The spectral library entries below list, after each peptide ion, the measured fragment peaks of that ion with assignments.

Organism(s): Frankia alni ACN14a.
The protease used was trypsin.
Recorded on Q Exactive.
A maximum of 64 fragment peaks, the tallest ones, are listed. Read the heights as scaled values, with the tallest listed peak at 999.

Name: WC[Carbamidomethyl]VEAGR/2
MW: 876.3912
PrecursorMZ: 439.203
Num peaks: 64
70.066 253
72.082 196 V immonium
74.061 78
84.045 52 E-H2O immonium
84.081 56
86.097 418
101.072 80
102.055 71 E immonium
110.072 150
112.087 38 R-NH3 immonium
120.081 256
128.107 34
129.102 191
130.065 184
132.081 170
136.076 72
143.118 61
147.113 37
156.081 40
158.093 80 y1-NH3
159.092 999 W immonium
170.060 630
171.112 50
173.129 832
175.119 353 y1
187.087 72
191.118 77
201.123 243
204.113 73
219.113 129
232.112 43
232.141 63 y2
234.128 133
244.112 40
247.090 40
261.138 43
289.133 239
302.096 80
303.177 205 y3
306.160 184
317.127 59
319.121 71 a2
330.089 42
334.154 49
346.184 135
347.116 72 b2
360.167 61
370.171 85
384.138 36
387.198 86
414.210 39 y4-H2O
431.202 64
432.221 244 y4
456.249 32
457.214 74
458.237 145
474.242 155
504.260 43
529.273 148
531.288 452 y5
545.279 540
676.341 291
691.319 233 y6
692.343 234
Confidence: 99%

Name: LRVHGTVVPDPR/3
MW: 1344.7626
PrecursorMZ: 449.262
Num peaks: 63
110.072 38 H immonium
112.087 13 R-NH3 immonium
115.087 13
116.071 18
129.102 34
136.076 14
143.118 12
157.097 18
158.092 15 y1-NH3
167.082 13
171.149 12
173.129 11 int TV-CO
175.119 160 y1
185.091 30
201.124 12 int TV
213.087 109 int PD
219.112 12
239.666 35
242.630 37 y4^2
253.664 20 b4^2
254.163 32 y2-H2O
255.144 39 y2-NH3
260.197 23
272.172 999 y2
282.174 37 b5^2
283.111 32
309.696 44
310.688 17
312.155 20 int VPD
318.702 30
323.693 159 b6-H2O^2
328.114 14
332.698 202 b6^2
346.223 23
359.229 109
360.225 20
361.028 15
363.026 28
368.235 116
373.227 95 b7-H2O^2
382.233 100 b7^2
417.769 20
431.768 19 b8^2
473.287 22
484.251 39 y4
506.320 33 b4
558.301 20
563.340 16 b5
583.322 12 y5
587.306 30
602.327 44
620.367 17
624.842 15
646.380 45 b6-H2O
664.390 63 b6
715.411 30
719.437 16
735.463 58 a7
745.446 12 b7-H2O
763.458 101 b7
802.442 59
834.533 37 a8
862.526 40 b8
Confidence: 99%